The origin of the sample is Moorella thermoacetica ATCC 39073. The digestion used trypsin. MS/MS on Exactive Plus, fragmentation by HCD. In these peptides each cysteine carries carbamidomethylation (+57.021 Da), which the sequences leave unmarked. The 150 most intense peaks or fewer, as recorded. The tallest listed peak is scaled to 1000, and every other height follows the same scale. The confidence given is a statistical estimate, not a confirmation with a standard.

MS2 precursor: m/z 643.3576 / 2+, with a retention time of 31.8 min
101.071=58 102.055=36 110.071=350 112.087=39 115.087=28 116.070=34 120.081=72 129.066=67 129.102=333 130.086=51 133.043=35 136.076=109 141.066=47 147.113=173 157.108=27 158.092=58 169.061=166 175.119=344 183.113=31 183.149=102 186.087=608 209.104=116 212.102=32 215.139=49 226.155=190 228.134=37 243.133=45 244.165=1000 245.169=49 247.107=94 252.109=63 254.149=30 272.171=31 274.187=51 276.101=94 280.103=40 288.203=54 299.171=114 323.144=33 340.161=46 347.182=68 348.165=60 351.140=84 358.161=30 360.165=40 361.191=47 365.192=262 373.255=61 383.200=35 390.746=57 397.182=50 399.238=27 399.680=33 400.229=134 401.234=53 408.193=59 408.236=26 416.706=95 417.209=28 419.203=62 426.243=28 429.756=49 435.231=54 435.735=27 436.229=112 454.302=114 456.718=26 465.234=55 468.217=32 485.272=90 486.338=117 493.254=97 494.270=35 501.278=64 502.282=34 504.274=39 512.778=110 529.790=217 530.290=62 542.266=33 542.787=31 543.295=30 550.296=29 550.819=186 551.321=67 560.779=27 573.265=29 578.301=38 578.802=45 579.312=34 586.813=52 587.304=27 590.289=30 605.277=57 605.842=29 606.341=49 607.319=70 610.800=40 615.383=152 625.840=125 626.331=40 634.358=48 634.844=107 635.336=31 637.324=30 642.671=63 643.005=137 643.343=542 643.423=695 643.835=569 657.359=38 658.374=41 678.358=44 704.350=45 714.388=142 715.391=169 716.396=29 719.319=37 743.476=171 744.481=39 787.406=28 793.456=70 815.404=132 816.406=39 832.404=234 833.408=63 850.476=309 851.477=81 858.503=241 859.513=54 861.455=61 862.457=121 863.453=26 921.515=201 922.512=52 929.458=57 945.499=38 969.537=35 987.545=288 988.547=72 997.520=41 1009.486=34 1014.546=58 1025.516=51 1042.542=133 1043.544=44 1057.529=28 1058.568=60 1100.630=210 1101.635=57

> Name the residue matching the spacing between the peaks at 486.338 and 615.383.
They sit 129.045 apart, and that matches glutamate (E) (residue mass 129.043).

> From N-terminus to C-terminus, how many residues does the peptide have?
The peptide has 11 residues.

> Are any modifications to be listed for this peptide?
Negative.

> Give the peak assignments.
175.119 y1+ +R, 274.187 y2+ +V, 373.255 y3+ +V, 486.338 y4+ +L, 615.383 y5+ +E, 743.476 y6+ +K, 858.503 y7+ +D, 429.756 y7++, 987.545 y8+ +E, 1100.630 y9+ +L, 550.819 y9++, 186.087 b2+ +GQ, 299.171 b3+ +L, 157.108 y1-H2O+, 969.537 y8-H2O+, 485.272 y8-H2O++, 605.842 y10-H2O++, 606.341 y10-NH3++, 169.061 b2-NH3+, 158.092 a2+, 634.358 p-H2O++, 634.844 p-NH3++, 358.161 LED internal, 101.071 imm Q, 102.055 imm E, 112.087 imm R-NH3, 551.321 y9++ isotope, 744.481 y6+ isotope, 859.513 y7+ isotope, 988.547 y8+ isotope, 1101.635 y9+ isotope

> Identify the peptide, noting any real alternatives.
GQLEDKELVVR
Certainty: 99%
Probably co-isolated: AGM(+15.99)M(+15.99)FGGVTPGAR (2+, m/z 642.30): 129.066 b2+, 276.101 b3+, 400.229 y4+, 501.278 y5+, 714.388 y8+, 861.455 y9+